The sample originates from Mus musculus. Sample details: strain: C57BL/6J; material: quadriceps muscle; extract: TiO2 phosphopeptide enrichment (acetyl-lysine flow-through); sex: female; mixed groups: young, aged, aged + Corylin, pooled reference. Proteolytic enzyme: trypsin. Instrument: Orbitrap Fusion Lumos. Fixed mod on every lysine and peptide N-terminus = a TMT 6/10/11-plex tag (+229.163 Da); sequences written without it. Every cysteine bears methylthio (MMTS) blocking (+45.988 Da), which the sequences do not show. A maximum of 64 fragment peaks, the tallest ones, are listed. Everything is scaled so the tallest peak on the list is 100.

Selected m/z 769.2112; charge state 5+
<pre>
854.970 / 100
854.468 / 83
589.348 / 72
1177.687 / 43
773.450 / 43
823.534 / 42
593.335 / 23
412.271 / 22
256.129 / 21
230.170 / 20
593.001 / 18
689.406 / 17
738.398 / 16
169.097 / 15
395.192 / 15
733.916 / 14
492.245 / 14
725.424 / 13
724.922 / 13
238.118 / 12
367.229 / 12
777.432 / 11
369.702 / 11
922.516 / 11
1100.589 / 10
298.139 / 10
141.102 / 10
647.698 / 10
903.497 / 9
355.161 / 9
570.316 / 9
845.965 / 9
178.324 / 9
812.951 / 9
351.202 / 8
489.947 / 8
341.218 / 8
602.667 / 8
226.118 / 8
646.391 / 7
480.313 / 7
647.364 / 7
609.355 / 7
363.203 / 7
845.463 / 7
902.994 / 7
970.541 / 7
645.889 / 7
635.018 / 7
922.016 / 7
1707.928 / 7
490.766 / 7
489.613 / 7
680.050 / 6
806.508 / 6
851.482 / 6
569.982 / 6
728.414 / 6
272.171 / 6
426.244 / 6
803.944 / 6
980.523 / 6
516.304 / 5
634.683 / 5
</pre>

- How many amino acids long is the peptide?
  Number of residues: 28.

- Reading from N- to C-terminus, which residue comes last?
  Residue: arginine (R).

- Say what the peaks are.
  854.97: b11-H3PO4 2+ isotope
854.47: b11-H3PO4 2+
589.35: y8 2+
1177.69: y8
773.45: y12 2+
823.53: y5
412.27: y5 2+
256.13: internal-PAS
230.17: cleaved tag
689.41: y10 2+
738.40: b4
169.10: internal-PA
395.19: internal-PPAE
733.92: b8 2+
492.25: internal-PPPAE
725.42: y11 2+ isotope
724.92: y11 2+
238.12: internal-PAS-H2O
367.23: b1
777.43: b9 2+
369.70: b4 2+
922.52: y15 2+ isotope
298.14: internal-PAE
141.10: internal-PA-CO
647.70: y16 3+ isotope
903.50: b12-H3PO4 2+ isotope
355.16: internal-PQE
812.95: b10 2+
489.95: b8 3+ isotope
226.12: internal-PQ
646.39: y9 2+ isotope
480.31: b2
647.36: y16 3+
609.36: b3
363.20: internal-PPPA
902.99: b12-H3PO4 2+
970.54: y16 2+
645.89: y9 2+
922.02: y15 2+
1707.93: b11-H3PO4
490.77: b6 2+
489.61: b8 3+
806.51: y5-NH3
851.48: b5
272.17: y2
426.24: b5 2+
803.94: b10-H2O 2+
980.52: b6

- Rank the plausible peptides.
  HLEELEEKSAT(ph)PPPAEPASLPQEPPKPR
ID confidence: 0.98

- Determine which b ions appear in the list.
  b1, b2, b3, b4, b5, b6, b8, b9 and b10.

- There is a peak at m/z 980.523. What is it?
  The identity of the m/z 980.523 peak is b6: the first 6 residues (HLEELE), charge 1+.